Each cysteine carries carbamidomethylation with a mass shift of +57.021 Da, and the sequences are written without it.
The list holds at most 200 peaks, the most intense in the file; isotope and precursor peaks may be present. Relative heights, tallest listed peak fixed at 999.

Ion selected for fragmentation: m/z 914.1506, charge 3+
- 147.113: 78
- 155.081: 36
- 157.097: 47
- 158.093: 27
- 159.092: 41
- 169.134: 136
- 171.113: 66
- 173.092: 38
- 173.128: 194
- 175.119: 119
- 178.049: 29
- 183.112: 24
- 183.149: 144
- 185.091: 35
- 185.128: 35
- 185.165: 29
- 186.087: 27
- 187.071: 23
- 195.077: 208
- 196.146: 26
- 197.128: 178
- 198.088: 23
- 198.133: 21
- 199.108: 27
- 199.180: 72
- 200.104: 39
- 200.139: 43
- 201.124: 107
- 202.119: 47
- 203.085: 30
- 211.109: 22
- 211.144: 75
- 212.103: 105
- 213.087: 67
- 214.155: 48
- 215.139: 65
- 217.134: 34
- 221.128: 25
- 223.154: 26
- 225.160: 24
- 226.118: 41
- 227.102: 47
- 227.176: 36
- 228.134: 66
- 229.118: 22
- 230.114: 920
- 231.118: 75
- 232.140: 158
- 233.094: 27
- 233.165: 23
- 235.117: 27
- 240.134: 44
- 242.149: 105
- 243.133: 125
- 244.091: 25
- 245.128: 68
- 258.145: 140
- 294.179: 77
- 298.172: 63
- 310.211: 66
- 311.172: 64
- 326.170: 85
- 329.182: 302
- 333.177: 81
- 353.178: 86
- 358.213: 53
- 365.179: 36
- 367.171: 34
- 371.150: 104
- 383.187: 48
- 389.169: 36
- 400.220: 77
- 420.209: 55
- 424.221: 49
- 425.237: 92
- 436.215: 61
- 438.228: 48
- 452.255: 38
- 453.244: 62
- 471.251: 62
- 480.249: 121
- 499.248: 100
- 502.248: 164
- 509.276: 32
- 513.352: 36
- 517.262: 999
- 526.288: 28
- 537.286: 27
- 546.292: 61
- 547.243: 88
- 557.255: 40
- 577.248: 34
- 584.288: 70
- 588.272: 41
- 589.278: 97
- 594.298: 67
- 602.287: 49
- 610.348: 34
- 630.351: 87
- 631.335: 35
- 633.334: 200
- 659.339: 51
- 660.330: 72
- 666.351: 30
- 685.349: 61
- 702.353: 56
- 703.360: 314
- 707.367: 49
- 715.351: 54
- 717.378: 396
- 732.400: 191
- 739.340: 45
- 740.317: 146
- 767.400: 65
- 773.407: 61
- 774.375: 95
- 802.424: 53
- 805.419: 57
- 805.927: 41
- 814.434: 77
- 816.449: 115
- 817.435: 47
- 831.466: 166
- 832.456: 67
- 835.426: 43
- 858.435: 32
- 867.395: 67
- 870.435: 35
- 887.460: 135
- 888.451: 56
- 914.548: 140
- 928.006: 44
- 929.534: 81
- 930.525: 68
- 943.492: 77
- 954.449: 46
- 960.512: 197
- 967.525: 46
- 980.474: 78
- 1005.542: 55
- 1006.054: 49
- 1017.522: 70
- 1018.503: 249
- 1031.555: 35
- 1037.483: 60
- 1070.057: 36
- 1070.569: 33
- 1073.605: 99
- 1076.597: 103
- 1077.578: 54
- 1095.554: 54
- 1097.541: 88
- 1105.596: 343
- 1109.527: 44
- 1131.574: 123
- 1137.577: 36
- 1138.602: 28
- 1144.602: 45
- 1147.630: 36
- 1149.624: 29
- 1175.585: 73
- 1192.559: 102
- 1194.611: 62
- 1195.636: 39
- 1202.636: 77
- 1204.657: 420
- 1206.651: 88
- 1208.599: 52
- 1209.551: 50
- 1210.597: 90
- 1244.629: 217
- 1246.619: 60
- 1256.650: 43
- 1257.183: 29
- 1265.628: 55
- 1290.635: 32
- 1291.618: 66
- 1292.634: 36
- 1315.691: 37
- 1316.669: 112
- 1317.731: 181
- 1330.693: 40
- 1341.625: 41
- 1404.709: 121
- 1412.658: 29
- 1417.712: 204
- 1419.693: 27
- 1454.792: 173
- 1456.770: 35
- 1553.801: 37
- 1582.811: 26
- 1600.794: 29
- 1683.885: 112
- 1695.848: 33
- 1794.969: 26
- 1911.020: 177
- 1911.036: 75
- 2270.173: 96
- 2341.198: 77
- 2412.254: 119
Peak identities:
517.262	y5+
230.114	b2+
1204.657	y12+
717.378	y7+
703.360	b14-H2O++
329.182	b3+
173.128	int(SL-CO)
1317.731	y13+
197.128	int(IT-H2O)
1454.792	y14+
183.149	int(LP-CO)
258.145	y2-H2O+
2412.254	y24+
816.449	y8+
1683.885	y16+
201.124	int(SL)
242.149	int(VAA)
212.103	b2-H2O+
1076.597	y10+
499.248	y5-H2O+
2270.173	y22+
1206.651	y24++
630.351	y6+
929.534	y9+
333.177	y3+
147.113	y1+
400.220	b4+
2341.198	y23+
211.144	int(LP)
1911.036	y19+
231.118	b2+ isotope
584.288	b6-H2O+
213.087	b2-NH3+
228.134	int(QV)
171.113	int(VA)
215.139	int(IT)
311.172	b3-H2O+
471.251	b5+
453.244	b5-H2O+
1005.542	y20++
420.209	y4+
602.287	b6+
383.187	b4-NH3+
202.119	a2+
157.097	int(VG)
200.139	int(QV-CO)
1195.636	b24-H2O++
1070.057	y21++
1147.630	y11+
185.091	int(PS)
367.171	int(TQH)
203.085	int(AM)
183.112	int(SL-H2O)
187.071	int(GE)
211.109	int(EV-H2O)
229.118	int(EV)
198.133	int(IT-H2O) isotope
Assignment: TQVAAMEVGGITQHIGAFLVSLPSGEK - 0.99
PTMs: none
Formula: C121H198N32O38S
Calculated monoisotopic mass: 2739.4266 Da
Error: +1.2 ppm
Cleavages seen: 21 of 26
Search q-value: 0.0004

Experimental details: The biological source of the sample is Cricetulus griseus. Sample details: strain: CHO cells; material: cells; extract: membrane fraction. Enzyme: trypsin. The experiment used Q Exactive HF as its mass spectrometer. Fragment peaks have been charge-reduced to 1+ wherever their charge could be determined.